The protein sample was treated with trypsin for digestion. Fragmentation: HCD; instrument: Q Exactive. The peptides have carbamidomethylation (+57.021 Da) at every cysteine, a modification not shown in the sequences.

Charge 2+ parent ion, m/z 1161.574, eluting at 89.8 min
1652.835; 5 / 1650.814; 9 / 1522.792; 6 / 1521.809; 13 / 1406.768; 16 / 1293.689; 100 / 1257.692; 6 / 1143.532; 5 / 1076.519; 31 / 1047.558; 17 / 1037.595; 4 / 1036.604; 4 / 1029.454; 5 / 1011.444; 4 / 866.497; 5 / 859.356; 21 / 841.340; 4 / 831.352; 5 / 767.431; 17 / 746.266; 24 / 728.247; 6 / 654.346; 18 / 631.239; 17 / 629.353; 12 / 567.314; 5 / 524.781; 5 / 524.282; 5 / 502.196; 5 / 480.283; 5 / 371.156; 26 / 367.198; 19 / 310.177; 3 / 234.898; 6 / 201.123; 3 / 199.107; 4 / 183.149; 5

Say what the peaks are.
310.177,y2
367.198,y3
480.283,y4
567.314,y5
654.346,y6
767.431,y7
866.497,y8
1036.604,y10
1293.689,y12
1406.768,y13
1521.809,y14
1076.519,y20 2+
1029.454,b10
1011.444,b10-H2O
199.107,internal-PT
201.123,internal-LS
371.156,internal-PTGD
502.196,internal-PTGDM
631.239,internal-PTGDME

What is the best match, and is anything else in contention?
1) AVPTGDMEDLPCGLVLSSIGYK | confident